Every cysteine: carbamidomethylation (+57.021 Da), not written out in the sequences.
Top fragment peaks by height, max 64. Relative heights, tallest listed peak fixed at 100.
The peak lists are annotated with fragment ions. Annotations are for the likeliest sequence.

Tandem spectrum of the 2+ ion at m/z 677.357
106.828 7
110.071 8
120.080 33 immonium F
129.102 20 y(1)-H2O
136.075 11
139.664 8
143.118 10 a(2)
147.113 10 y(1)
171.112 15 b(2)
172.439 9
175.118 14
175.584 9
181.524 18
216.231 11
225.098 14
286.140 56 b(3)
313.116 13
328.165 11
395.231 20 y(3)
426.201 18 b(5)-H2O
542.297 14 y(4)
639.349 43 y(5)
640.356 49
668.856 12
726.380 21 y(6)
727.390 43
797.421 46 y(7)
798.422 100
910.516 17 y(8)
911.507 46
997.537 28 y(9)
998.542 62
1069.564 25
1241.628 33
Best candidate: LGDASIASPFTFK
Confidence: 0.99
Modifications: none; Calculated mass: 1352.6976 Da; From protein: P-type ATPase A domain-containing protein (TGME49_318460, S8F9H9); Protein positions: 1227-1239; Taxon: Toxoplasma gondii; Measured neutral mass: 1352.699 Da; Order not shown by the fragments: L1-G2, T11-F12

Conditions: Sample species: Toxoplasma gondii ME49. Conditions of this sample: strain: ME49; extract: in-gel tryptic digest. Proteolysis was carried out with trypsin. Data were collected on Orbitrap Eclipse.